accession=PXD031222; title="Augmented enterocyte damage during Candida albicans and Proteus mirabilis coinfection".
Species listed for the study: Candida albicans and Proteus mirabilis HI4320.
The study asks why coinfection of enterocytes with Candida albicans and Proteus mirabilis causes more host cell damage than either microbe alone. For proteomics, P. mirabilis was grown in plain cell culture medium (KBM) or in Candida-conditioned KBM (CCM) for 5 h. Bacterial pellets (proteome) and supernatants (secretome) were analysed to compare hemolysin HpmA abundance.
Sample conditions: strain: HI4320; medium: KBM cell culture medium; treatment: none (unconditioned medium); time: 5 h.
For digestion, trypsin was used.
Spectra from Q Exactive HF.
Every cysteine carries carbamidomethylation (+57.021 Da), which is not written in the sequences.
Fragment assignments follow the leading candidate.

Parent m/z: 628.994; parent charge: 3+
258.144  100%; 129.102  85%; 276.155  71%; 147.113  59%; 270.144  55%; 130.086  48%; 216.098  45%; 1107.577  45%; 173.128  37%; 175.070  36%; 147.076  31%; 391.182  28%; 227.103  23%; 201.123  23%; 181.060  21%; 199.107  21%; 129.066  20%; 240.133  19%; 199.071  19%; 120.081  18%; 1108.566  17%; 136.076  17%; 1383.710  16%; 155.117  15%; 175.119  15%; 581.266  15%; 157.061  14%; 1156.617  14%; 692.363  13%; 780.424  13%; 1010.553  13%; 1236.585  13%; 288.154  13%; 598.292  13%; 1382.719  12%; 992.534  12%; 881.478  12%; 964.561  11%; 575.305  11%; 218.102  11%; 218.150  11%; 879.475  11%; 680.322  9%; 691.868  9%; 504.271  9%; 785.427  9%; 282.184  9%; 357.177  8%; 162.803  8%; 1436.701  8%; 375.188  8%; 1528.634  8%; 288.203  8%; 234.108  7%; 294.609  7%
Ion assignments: 147.113 is y1 +K, 276.155 is y2 +E, 391.182 is y3 +D, 504.271 is y4 +I, 575.305 is y5 +A, 785.427 is y7 +PL, 1156.617 is y10 +SQR, 1382.719 is y12 +PE, 691.868 is y12^2+, 175.070 is b2 +SS, 288.154 is b3 +I, 375.188 is b4 +S, 129.102 is y1-18, 130.086 is y1-17, 258.144 is y2-18, 157.061 is b2-18, 270.144 is b3-18, 357.177 is b4-18, 147.076 is a2, 173.128 is int. SI-28, 199.107 is int. PE-28, 201.123 is int. SI, 216.098 is int. SQ, 227.103 is int. PE, 598.292 is int. PESQR, 692.363 is y12^2+ 13C
Putative peptide: SSISQPESQRPLAIDEK
Confidence in the match: 0.99
Alternative assignments: none
Molecular formula: C79H133N23O30; Backbone bonds with an ion: 11 of 16; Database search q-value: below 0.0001; Protein: Ribonuclease (PMI3639, B4EX38); Protein's organism: Proteus mirabilis; Order not shown by the fragments: P6-E7, S8-R10, P11-L12